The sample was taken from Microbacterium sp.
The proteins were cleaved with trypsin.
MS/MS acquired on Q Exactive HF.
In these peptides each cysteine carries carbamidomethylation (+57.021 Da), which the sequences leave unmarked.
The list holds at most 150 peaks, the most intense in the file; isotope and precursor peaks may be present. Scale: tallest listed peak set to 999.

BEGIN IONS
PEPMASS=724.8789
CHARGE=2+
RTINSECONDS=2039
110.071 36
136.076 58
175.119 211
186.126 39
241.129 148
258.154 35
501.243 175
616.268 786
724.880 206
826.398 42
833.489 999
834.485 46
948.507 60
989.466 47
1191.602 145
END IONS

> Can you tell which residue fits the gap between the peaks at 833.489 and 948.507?
Measured gap 115.018 versus residue mass 115.027: a match to aspartate (D).

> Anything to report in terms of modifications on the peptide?
None to report.

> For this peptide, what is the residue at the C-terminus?
Arginine, symbol R.

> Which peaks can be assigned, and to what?
136.076: immonium Y
175.119: y1
241.129: b2-NH3
258.154: b2
501.243: b4
616.268: b5
724.880: precursor++
826.398: b7
833.489: y7
834.485: y7 isotope
948.507: y8
989.466: b8
1191.602: y10

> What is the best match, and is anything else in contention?
TRQDDPLYLTAR
Posterior probability: 99%
Competing matches: -